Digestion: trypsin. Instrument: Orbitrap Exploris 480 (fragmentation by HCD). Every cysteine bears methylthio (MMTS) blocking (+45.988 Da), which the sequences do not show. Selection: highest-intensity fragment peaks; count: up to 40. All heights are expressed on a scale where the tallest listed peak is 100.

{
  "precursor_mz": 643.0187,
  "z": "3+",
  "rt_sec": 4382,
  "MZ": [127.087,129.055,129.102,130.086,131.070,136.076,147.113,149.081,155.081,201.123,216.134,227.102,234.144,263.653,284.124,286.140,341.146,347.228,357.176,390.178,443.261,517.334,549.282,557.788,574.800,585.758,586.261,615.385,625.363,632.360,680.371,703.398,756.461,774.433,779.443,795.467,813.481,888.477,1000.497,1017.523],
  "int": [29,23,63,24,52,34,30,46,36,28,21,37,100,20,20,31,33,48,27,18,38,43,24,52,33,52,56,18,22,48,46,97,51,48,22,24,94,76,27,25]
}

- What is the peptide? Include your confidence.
  KTNVTVLGPENAADAVISK, 0.99

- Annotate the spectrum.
  147.113 = y1, 234.144 = y2, 347.228 = y3, 517.334 = y5, 632.360 = y6, 703.398 = y7, 774.433 = y8, 888.477 = y9, 1017.523 = y10, 557.788 = y11^2, 443.261 = b4, 756.461 = b7, 813.481 = b8, 129.102 = y1-H2O, 130.086 = y1-NH3, 216.134 = y2-H2O, 1000.497 = y10-NH3, 549.282 = y11-NH3^2, 263.653 = b5-H2O^2, 625.363 = b6-H2O, 795.467 = b8-H2O, 127.087 = internal GP-CO, 155.081 = internal GP, 201.123 = internal VT, 227.102 = internal PE, 284.124 = internal GPE, 286.140 = internal DAV, 341.146 = internal PEN, 357.176 = internal ADAV

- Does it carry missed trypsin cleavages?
  missed=1; after K1.

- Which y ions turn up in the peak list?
  y1, y2, y3, y5, y6, y7, y8, y9, y10 and y11.

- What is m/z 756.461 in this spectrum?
  The ion b7 accounts for m/z 756.461: the first 7 residues (KTNVTVL), charge 1+.